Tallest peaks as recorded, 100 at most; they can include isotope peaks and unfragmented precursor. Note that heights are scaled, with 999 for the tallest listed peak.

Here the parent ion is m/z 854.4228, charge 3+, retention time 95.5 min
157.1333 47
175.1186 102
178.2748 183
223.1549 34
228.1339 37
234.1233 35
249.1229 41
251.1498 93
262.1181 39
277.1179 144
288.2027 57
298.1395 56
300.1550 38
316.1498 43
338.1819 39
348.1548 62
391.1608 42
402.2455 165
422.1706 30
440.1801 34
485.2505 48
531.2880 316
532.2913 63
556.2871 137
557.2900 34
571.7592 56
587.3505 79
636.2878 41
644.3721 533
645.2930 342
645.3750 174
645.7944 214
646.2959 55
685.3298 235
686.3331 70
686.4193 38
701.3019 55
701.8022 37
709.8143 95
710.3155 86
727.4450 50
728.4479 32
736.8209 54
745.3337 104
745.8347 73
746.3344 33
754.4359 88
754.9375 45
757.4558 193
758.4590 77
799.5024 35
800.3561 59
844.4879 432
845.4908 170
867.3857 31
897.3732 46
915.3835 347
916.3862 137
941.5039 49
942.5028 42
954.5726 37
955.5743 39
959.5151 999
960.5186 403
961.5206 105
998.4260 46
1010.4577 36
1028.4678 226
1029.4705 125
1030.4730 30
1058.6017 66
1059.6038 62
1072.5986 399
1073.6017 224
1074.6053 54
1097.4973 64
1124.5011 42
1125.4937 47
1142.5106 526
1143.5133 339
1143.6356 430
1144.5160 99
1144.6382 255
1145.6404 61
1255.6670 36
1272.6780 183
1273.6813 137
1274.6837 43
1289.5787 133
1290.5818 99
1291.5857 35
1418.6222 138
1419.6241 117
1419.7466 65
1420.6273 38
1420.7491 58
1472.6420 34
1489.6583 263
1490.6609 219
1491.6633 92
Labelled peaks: y8 959.5151, y5 644.3721, b10 1142.5106, y7 844.4879, y10 1143.6356, y8 isotope 960.5186, y9 1072.5986, b8 915.3835, b11++ 645.2930, b10 isotope 1143.5133, y4 531.2880, b13 1489.6583, y10 isotope 1144.6382, b6 685.3298, b9 1028.4678, y9 isotope 1073.6017, b13 isotope 1490.6609, b11++ isotope 645.7944, y6 757.4558, y11 1272.6780, y5 isotope 645.3750, y7 isotope 845.4908, y3 402.2455, internal FE 277.1179, b12 1418.6222, y11 isotope 1273.6813, b5 556.2871, b8 isotope 916.3862, b11 1289.5787, b9 isotope 1029.4705, b12 isotope 1419.6241, y8 2nd isotope 961.5206, b13++ 745.3337, y1 175.1186, b10 2nd isotope 1144.5160, b11 isotope 1290.5818, b12++ 709.8143, b2 251.1498, b13 2nd isotope 1491.6633, b12++ isotope 710.3155, y6 isotope 758.4590, b13++ isotope 745.8347, b6 isotope 686.3331, y12 1419.7466, y4 isotope 532.2913, internal FAE 348.1548, y10 2nd isotope 1145.6404, b7 800.3561, y12 isotope 1420.7491, y2 288.2027, b10++ 571.7592, internal IDS-H2O 298.1395, b11++ 2nd isotope 646.2959, b12-NH3++ 701.3019, y9 2nd isotope 1074.6053, b13-NH3++ 736.8209, y8-H2O 941.5039, b4 485.2505, b10-NH3 1125.4937, b8-H2O 897.3732, internal IDS 316.1498, y11 2nd isotope 1274.6837, b10-H2O 1124.5011, internal NFE 391.1608, y8-H2O isotope 942.5028, b11-H2O++ 636.2878, internal FE-CO 249.1229, b3 338.1819, internal NF 262.1181, b12 2nd isotope 1420.6273, internal AID 300.1550, internal LN 228.1339, b12-NH3++ isotope 701.8022, b9-H2O 1010.4577, b4-H2O++ 234.1233, b11 2nd isotope 1291.5857, b5 isotope 557.2900, b13-NH3 1472.6420, a2 223.1549, b13++ 2nd isotope 746.3344, b9 2nd isotope 1030.4730
Potential peptides: {"HLSFAEN[+0.9840]DLNFEAIDSLIENLR": 0.99}
Modified residues: deamidation on N7
Error: +0.8 ppm
Bond coverage: 20 of 21
Protein: DDK kinase regulatory subunit DBF4 (DBF4, P32325)
Location: 680-701
Protein's organism: Saccharomyces cerevisiae
Neutral mass: 2560.247 Da

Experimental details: Species: Saccharomyces cerevisiae. Sample conditions: run type: fraction series; material: purified MCM2-7 double hexamer-Sld3/Sld7 protein complex; treatment: BS3 crosslinking; dose: 5 mM BS3; extract: tryptic peptides, size exclusion enriched crosslinked peptides; fraction: SEC fraction 7. The enzyme used for digestion was trypsin. MS instrument: Orbitrap Fusion Lumos.